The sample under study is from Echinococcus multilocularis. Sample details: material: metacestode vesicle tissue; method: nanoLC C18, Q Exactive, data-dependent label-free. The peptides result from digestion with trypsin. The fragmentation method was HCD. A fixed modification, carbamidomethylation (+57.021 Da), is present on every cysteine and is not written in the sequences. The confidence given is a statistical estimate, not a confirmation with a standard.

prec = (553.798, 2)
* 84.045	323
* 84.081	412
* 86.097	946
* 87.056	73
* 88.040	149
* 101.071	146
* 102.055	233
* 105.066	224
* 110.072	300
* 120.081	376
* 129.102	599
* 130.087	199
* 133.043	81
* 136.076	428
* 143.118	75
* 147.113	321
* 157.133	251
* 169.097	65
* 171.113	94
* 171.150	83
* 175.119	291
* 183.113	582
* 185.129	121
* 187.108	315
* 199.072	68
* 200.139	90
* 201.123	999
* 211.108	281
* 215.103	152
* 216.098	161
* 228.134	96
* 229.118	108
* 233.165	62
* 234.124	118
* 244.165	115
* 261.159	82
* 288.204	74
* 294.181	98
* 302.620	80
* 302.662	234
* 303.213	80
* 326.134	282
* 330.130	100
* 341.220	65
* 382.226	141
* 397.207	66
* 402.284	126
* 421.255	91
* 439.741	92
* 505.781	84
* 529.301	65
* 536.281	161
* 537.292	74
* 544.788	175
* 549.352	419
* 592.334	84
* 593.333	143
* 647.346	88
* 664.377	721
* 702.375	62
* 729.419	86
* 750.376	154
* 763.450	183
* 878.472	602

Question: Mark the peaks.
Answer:
* 147.113 = y1
* 303.213 = y2
* 402.284 = y3
* 549.352 = y4
* 664.377 = y5
* 763.450 = y6
* 382.226 = y6(2+)
* 878.472 = y7
* 439.741 = y7(2+)
* 229.118 = b2
* 129.102 = y1-18
* 130.087 = y1-17
* 647.346 = y5-17
* 211.108 = b2-18
* 326.134 = b3-18
* 102.055 = a1
* 201.123 = a2
* 544.788 = p-18(2+)
* 330.130 = int. DVD
* 84.045 = E-18 immonium
* 84.081 = K-17 immonium
* 88.040 = D immonium
* 120.081 = F immonium

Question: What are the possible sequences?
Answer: EVDVDFVRK
Estimated probability: 99%
Other possibilities: none found